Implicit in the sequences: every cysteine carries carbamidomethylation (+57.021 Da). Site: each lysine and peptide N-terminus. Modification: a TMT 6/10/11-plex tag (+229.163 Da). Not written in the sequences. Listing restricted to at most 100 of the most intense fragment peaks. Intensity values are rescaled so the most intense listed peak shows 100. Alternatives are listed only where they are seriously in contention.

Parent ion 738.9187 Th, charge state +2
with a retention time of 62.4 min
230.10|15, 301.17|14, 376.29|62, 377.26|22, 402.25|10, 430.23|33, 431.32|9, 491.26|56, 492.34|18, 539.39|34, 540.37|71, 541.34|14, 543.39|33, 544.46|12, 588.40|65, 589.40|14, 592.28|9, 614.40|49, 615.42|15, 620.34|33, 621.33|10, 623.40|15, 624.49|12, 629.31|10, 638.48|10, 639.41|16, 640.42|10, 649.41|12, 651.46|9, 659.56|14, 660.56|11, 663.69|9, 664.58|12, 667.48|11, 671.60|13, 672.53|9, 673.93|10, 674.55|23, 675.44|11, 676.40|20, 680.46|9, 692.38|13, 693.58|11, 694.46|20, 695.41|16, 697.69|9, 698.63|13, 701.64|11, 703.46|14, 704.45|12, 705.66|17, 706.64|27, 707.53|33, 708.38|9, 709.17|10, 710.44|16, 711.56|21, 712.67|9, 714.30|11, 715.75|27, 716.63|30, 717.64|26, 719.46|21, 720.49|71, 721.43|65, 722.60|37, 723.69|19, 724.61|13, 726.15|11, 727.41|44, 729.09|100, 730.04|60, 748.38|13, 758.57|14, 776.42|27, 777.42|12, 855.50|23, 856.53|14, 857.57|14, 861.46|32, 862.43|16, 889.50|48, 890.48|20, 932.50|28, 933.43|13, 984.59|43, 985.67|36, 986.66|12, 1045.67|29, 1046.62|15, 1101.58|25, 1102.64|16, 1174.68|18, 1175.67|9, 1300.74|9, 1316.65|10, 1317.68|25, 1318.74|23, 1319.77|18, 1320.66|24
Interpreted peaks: y3 588.40, y5 758.57, y6 857.57, b4 620.34, b5 719.46, b6 776.42, b7 889.50, b9 1101.58, a4 592.28, y1 or a2 376.29, b3 or y2 491.26, y3 isotope 589.40, b4 isotope 621.33, b6 isotope 777.42, b7 isotope 890.48, b9 isotope 1102.64
Candidate sequences:
1) SSSEVGIPDK (near certain)
Modified residues: only the fixed ones
Elemental formula: C58[13C]8H111N13[15N]2O22
Theoretical neutral mass: 1475.8237 Da
Mass error: -0.6 ppm
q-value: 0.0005
Protein: PDZ/DHR/GLGF (Synpcc7942_1101, Q31P88)
Protein positions: 203-212
Organism: Synechococcus elongatus

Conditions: The sample comes from Synechococcus elongatus PCC 7942 = FACHB-805. Protease used: trypsin. The mass spectrometer used was Orbitrap Fusion Lumos, with CID as the fragmentation method. Fragments were measured at unit resolution, so match them within 0.5 m/z.